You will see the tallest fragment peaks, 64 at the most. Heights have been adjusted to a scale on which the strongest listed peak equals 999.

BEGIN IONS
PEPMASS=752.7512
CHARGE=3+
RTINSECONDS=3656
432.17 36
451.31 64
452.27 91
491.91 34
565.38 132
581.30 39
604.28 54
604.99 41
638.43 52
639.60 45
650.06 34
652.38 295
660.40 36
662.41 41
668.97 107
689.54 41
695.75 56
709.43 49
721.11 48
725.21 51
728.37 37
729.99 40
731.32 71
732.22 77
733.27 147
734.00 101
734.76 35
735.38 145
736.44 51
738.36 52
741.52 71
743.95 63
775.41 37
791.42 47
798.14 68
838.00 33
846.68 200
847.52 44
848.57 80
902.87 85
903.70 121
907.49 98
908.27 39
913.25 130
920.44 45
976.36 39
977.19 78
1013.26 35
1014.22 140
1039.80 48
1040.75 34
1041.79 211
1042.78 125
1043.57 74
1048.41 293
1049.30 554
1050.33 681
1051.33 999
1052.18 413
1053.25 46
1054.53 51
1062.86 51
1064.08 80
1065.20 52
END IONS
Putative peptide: [TMTpro]-FLPEEEK[TMTpro]LTEQER 0.99
Backbone bonds with an ion: 8 of 12; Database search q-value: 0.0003; From protein: KIF-binding protein (KIFBP, Q96EK5); Residues the ladder does not order: P3-E4, L8-E10, Q11-E12
Labelled peaks:
m/z 432.17: y3
m/z 775.41: y6
m/z 668.97: y8++
m/z 846.68: y11++
m/z 902.87: y12++
m/z 452.27: b1
m/z 565.38: b2
m/z 791.42: b4
m/z 920.44: b5
m/z 1049.30: b6
m/z 913.25: b10++
m/z 1041.79: b12++

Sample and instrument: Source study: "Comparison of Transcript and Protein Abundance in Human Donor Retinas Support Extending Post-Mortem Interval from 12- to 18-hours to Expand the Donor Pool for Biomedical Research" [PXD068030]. Source species: Homo sapiens. The sample: material: retina (macular punch inferior to fovea); mixed in multiplex: post-mortem interval 12 h and 18 h, 7 donors; fraction: high pH fraction 23% acetonitrile. Protease: trypsin. Instrument and fragmentation method: Orbitrap Eclipse, CID. Fragment tolerance: 0.5 m/z.